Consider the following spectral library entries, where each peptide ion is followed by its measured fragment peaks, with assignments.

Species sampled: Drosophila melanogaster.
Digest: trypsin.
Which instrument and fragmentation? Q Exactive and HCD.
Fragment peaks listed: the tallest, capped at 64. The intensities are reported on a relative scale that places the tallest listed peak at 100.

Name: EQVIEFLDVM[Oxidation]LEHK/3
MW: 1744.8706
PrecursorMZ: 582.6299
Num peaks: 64
101.071 13 imm. Q
102.055 21 a1
110.071 35 imm. H
116.070 9
120.081 83 imm. F
129.066 35
129.102 80 y1-H2O
130.086 16 y1-NH3
132.101 7
136.075 100
143.081 7
143.117 13
147.076 7
147.112 26 y1
159.091 7
159.112 19
171.113 12
173.128 11
175.118 20
185.164 27
187.107 12
187.143 17
189.086 9
199.180 10
200.139 7
201.123 21
207.112 7 y3 2+
212.102 13
213.159 15
215.138 24
217.080 10
227.174 7
229.117 9
233.165 16
240.097 45 b2-H2O
242.185 9
243.132 26
249.122 22
249.159 36
258.108 14 b2
266.160 12 y2-H2O
277.120 16
277.151 16
284.172 16 y2
288.202 37
294.181 7
311.170 15
339.165 19 b3-H2O
390.200 7 int(IEF)
403.229 11
526.300 8 y4
605.281 11
609.330 7
673.335 9 y5
708.396 7
749.370 6
772.398 7 y6
823.428 14 y7-CH4SO
869.407 6 y7-H2O
887.426 20 y7
936.505 7
1000.519 10 y8
1029.516 31
1147.568 6 y9
Match probability: 0.99

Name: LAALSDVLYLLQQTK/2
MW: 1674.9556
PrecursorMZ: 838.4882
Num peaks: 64
101.071 16 imm. Q
110.072 45
120.081 44
129.066 5
129.102 35 y1-H2O
130.086 13 y1-NH3
131.082 6
136.076 24 imm. Y
147.112 27 y1
157.134 42 a2
159.077 7
159.091 7
166.061 7
169.133 7
173.128 10 int(LS-CO)
175.119 13
183.149 13
185.113 6
185.128 100 b2
187.144 16
200.138 5
201.090 5
201.123 17 int(LS)
211.144 22
212.103 12 int(QT-H2O)
215.138 5
218.151 6
226.119 11
230.113 7 int(QT)
237.135 27
242.149 7 int(LQ)
244.165 16
256.166 83 b3
272.160 12 int(ALS)
298.175 8
302.135 7 int(SDV)
316.149 5 int(LSD)
319.365 5
328.186 6 int(DVL)
341.254 14
343.199 6 int(AALS)
355.232 5 int(LLQ)
358.209 7 y3-H2O
376.219 16 y3
390.237 5 int(LYL)
415.219 13 int(LSDV)
485.245 12
486.259 17 y4-H2O
487.251 25 y4-NH3
504.278 19 y4
571.308 6 b6
617.360 33 y5
670.372 5 b7
691.362 13
730.442 31 y6
790.360 6
893.515 35 y7
1006.589 33 y8
1105.644 5 y9
1106.666 7
1220.683 14 y10
1307.728 30 y11
1308.699 19
1309.739 5
Match probability: 0.99

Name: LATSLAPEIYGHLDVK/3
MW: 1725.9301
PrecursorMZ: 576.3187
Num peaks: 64
101.071 11
102.055 13 imm. E
110.071 27 imm. H
120.081 47
129.102 62 y1-H2O
130.086 27 y1-NH3
136.075 100 imm. Y
141.102 12 int(AP-CO)
147.112 56 y1
157.133 94 a2
159.091 15
161.092 14 int(TS-CO)
169.097 14 int(AP)
171.076 15 int(TS-H2O)
173.128 33 int(SL-CO)
175.118 21
183.149 15
185.128 74 b2
185.163 9
187.144 20
189.087 22 int(TS)
197.128 10
199.107 23 int(PE-CO)
201.123 48 int(SL)
211.143 21
215.138 13
227.102 54 int(PE)
228.170 12 y2-H2O
242.112 14
246.180 66 y2
276.168 10
284.160 53 int(TSL-H2O)
294.180 10
298.139 15 int(APE)
302.170 25 int(TSL)
322.138 9
340.186 18 int(PEI)
355.200 19 b4-H2O
358.148 10 int(YGH)
361.206 14 y3
373.206 12 b4
423.195 18 int(GHLD)
426.233 12
471.236 9 int(IYGH)
474.294 13 y4
539.317 11 b6-H2O
585.810 53 y10 2+
611.355 12 y5
621.332 13 y11 2+
648.350 22
668.370 33 y6
671.418 14
685.326 9
697.328 10 int(PEIYGH)
699.344 12
810.412 11
831.434 42 y7
925.439 39
927.458 9
944.519 27 y8
996.480 13
1024.517 9
1073.564 13 y9
1170.612 54 y10
Match probability: 0.99

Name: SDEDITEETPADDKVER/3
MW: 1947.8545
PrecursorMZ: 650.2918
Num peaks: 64
102.055 19 imm. E
110.072 50
115.051 9
120.081 11
129.102 18
130.086 10
131.082 8
136.076 9
147.113 16
155.082 12
157.061 31
175.071 31 a2
175.119 16 y1
185.092 11
201.124 10 int(DI-CO)
203.066 59 b2
203.102 27 int(TE-CO)
207.088 6
213.087 13 int(TE-H2O)
217.082 7 int(DE-CO)
225.098 25
226.119 15
227.066 8 int(DE-H2O)
229.117 8 int(DI)
230.114 9
231.097 38 int(TE)
245.077 37 int(DE)
259.093 7 int(EE)
284.123 6 int(PAD)
297.192 9
312.154 7
314.098 7 b3-H2O
332.110 16 b3
342.130 11 int(TEE-H2O)
360.102 12 int(DED)
360.141 20 int(TEE)
429.127 11 b4-H2O
441.201 7
447.136 38 b4
461.189 11 int(TEET)
465.238 53 y8 2+
515.762 20 y9 2+
531.326 22 y4
547.258 6
571.277 7 y10-H2O 2+
634.770 6
635.799 9 y11-H2O 2+
644.804 6 y11 2+
646.351 18 y5
659.338 6
686.321 7 y12-H2O 2+
695.328 19 y12 2+
761.373 12 y6
831.294 9
832.424 12 y7
833.410 6
929.469 100 y8
944.374 6
974.473 10
975.462 6
1030.518 26 y9
1031.535 11
1095.434 6
1159.564 14 y10
Match probability: 0.99